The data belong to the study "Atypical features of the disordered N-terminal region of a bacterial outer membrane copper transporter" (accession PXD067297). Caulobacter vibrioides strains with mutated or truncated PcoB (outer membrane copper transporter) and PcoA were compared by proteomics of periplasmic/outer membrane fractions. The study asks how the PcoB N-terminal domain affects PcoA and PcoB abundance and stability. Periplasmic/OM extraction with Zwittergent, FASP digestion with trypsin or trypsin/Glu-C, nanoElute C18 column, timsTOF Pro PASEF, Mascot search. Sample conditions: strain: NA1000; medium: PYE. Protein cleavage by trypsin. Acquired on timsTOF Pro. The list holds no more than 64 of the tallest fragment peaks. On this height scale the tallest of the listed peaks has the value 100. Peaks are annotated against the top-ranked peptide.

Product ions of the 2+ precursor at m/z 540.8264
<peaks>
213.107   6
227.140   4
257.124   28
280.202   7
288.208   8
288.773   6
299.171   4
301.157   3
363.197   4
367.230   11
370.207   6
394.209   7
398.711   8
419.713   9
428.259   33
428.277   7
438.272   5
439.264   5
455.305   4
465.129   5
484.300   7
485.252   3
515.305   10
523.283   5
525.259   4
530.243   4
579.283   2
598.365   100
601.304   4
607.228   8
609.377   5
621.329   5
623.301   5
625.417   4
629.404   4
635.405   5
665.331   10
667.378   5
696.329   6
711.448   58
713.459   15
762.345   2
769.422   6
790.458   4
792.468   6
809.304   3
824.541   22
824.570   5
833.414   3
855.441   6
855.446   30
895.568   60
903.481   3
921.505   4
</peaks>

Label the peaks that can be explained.
428.259 y4, 598.365 y6 +GL, 711.448 y7 +L, 895.568 y9 +AL, 257.124 b3 +GQA, 370.207 b4 +L, 523.283 b6-17, 367.230 int. LPGV

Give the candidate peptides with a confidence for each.
GQALLGLPGVR
Confidence: secure
Not ruled out: none in contention

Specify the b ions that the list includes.
b3 and b4.

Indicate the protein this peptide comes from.
TonB-dependent outer membrane receptor (CCNA_02106, A0A0H3C874), residues 325 to 335.

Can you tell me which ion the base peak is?
mz=598.365; ion=y6; description=the last 6 residues (GLPGVR), charge 1+

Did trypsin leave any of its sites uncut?
No site was missed.